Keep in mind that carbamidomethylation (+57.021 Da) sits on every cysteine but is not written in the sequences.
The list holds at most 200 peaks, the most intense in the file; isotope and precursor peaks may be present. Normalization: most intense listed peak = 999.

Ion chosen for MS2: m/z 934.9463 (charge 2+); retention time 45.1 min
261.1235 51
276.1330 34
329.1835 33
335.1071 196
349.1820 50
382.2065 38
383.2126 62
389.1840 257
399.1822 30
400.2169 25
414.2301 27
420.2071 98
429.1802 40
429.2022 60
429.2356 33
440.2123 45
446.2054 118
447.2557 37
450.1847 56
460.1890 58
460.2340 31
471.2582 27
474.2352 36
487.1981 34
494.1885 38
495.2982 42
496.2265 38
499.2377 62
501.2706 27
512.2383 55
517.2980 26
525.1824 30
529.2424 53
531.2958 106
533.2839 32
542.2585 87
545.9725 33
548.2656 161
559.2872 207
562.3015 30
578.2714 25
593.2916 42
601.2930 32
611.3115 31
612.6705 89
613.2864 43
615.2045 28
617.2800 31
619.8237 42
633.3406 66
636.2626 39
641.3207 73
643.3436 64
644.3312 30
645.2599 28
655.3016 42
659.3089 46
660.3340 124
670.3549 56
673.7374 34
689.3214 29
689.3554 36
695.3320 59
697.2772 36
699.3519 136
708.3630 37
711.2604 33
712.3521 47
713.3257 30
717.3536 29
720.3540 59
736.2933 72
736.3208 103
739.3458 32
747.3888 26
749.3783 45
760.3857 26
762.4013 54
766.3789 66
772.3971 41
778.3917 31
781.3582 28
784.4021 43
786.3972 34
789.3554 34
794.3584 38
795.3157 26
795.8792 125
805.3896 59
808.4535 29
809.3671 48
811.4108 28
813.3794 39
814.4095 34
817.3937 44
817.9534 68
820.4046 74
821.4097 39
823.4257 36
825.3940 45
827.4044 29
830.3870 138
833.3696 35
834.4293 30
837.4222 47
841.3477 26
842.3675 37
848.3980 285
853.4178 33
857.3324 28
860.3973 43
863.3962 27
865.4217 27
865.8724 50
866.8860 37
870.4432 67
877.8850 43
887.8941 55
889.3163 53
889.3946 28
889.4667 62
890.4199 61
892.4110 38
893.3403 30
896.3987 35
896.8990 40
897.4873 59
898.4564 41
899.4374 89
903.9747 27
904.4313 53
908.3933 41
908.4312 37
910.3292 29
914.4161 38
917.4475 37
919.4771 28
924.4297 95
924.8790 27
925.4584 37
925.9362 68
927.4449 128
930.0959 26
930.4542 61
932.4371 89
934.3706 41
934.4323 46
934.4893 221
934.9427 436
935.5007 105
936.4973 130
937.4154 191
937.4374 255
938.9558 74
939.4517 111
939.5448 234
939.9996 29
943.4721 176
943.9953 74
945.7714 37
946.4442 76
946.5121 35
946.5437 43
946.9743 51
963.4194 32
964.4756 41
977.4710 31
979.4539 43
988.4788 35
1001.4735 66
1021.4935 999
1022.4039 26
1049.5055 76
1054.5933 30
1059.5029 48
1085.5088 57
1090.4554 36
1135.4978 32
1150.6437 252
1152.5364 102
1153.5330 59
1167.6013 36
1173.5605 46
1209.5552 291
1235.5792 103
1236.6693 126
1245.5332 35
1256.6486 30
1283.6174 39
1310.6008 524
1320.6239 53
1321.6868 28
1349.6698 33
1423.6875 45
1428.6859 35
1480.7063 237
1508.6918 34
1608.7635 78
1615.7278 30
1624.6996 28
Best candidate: M[Oxidation]LQGLTGMPSAAFQGESK, secure, 99%
Monoisotopic mass: 1867.8808 Da
Error: -1.5 ppm
Share of listed intensity explained: 40%
Cleavages seen: 12 of 17
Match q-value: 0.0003
Species: Arabidopsis thaliana
Observed mass: 1867.878 Da
Order taken from the database: M1-L2, S10-A11, G15-K18
Peaks accounted for: 261.12 (b2), 276.13 (internal FQ), 329.18 (internal GLTG), 382.21 (b4-CH4SO), 389.18 (b3), 400.22 (internal QGLT), 420.21 (y4), 429.18 (b4-NH3), 446.21 (b4), 474.24 (internal PSAAF), 531.30 (a5), 542.26 (b5-NH3), 548.27 (y5), 559.29 (b5), 660.33 (b6), 695.33 (y6), 699.35 (b7-H2O), 712.35 (y14 2+), 717.35 (b7), 766.38 (y7), 784.40 (b8-CH4SO), 795.88 (y16-H2O 2+), 820.40 (a8), 821.41 (a8 13C), 830.39 (b8-H2O), 848.40 (b8), 924.43 (y9), 925.94 (p-H2O 2+), 927.44 (b9-H2O), 934.94 (p 2+), 1021.49 (y10), 1085.51 (b11-H2O), 1135.50 (y11-NH3), 1152.54 (y11), 1153.53 (y11 13C), 1209.56 (y12), 1310.60 (y13), 1423.69 (y14), 1480.71 (y15), 1608.76 (y16)

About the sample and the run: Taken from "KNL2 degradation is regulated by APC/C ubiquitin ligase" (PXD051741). Material from Arabidopsis thaliana was analysed. The sample: extract: IgG bead affinity purification, in-gel tryptic digest. The proteins underwent trypsin digestion. The mass spectrometer was maXis.